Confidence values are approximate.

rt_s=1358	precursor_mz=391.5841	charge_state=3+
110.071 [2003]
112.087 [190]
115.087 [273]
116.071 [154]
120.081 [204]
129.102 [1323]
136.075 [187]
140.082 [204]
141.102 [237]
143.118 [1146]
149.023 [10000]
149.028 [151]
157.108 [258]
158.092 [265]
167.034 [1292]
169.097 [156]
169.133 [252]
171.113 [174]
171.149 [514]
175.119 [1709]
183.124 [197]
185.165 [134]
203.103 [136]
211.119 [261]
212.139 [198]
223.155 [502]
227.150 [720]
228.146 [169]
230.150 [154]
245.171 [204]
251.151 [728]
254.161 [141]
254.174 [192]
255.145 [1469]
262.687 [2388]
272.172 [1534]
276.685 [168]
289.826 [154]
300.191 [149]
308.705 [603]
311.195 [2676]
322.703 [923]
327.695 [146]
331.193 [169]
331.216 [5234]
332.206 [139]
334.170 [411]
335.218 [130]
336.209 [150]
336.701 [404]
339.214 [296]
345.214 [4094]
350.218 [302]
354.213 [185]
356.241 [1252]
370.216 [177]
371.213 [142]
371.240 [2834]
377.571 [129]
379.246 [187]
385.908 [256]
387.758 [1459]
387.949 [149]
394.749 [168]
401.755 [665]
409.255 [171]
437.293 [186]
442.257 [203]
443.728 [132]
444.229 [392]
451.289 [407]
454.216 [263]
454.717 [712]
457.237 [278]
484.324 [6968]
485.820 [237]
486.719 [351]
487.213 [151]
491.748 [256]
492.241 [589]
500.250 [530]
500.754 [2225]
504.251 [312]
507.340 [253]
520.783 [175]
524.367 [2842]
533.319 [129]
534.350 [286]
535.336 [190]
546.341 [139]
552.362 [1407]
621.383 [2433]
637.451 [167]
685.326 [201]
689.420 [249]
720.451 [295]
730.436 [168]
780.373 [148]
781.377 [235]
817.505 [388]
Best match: RAKPVHLVPR (99%)
Elemental formula: C53H93N19O11
Matched intensity: 50%
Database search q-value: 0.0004
Neutral mass: 1171.730 Da
Stretches of unproven order: R1-A2
Ions assigned: 175.119 (y1+); 272.172 (y2+); 371.240 (y3+); 484.324 (y4+); 621.383 (y5+); 311.195 (y5++); 720.451 (y6+); 817.505 (y7+); 409.255 (y7++); 228.146 (b2+); 356.241 (b3+); 227.150 (b4++); 552.362 (b5+); 276.685 (b5++); 689.420 (b6+); 345.214 (b6++); 401.755 (b7++); 451.289 (b8++); 157.108 (y1-H2O+); 158.092 (y1-NH3+); 254.161 (y2-H2O+); 255.145 (y2-NH3+); 354.213 (y3-NH3+); 211.119 (b2-NH3+); 339.214 (b3-NH3+); 534.350 (b5-H2O+); 535.336 (b5-NH3+); 336.209 (b6-H2O++); 336.701 (b6-NH3++); 524.367 (a5+); 385.908 (p-NH3+++); 223.155 (internal HL-CO); 251.151 (internal HL); 350.218 (internal VHL); 546.341 (internal PVHLV); 110.071 (H immonium); 112.087 (R-NH3 immonium)

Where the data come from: The biological source of the sample is Homo sapiens. The peptides were analyzed without enzymatic digestion. Instrument and fragmentation method: Orbitrap Fusion Lumos, HCD.